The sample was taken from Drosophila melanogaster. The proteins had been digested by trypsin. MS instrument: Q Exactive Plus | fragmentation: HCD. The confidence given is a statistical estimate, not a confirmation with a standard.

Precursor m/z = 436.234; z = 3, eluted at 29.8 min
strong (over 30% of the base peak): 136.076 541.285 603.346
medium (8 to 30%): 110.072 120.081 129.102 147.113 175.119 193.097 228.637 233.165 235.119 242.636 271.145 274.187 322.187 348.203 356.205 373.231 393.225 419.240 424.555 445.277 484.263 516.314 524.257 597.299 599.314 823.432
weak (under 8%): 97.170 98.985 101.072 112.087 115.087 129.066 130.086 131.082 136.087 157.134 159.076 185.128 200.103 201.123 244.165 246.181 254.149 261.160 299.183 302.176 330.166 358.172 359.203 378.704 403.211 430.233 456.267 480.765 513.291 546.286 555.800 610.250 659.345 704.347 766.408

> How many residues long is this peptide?
13 amino acid residues.

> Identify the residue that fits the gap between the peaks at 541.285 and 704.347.
Gap 163.062: tyrosine (Y), residue mass 163.063.

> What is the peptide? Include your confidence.
RAAGQGYSAAQVK
Match confidence: high, 99%
Next best: none

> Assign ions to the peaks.
101.072: imm. Q, 112.087: imm. R-NH3, 129.066: int(AG), 129.102: y1-H2O, 130.086: y1-NH3, 131.082: int(SA-CO), 136.076: imm. Y, 147.113: y1, 159.076: int(SA), 200.103: int(AQ), 242.636: b5++, 246.181: y2, 271.145: b6++, 299.183: b3, 302.176: y6++, 356.205: b4, 358.172: int(SAAQ), 403.211: y8-H2O++, 430.233: precursor-H2O+++, 445.277: y4, 456.267: a5, 484.263: b5, 513.291: a6, 516.314: y5, 524.257: b6-NH3, 541.285: b6, 603.346: y6, 704.347: b7, 766.408: y7, 823.432: y8

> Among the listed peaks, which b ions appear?
b3, b4, b5, b6 and b7.

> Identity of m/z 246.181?
The identity of the m/z 246.181 peak is y2: the last 2 residues (VK), charge 1+.

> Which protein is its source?
HMG-coA reductase degradation 3, isoform A (Hrd3, Q9V415), residues 581 to 593.

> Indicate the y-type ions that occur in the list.
y1, y2, y4, y5, y6, y7 and y8.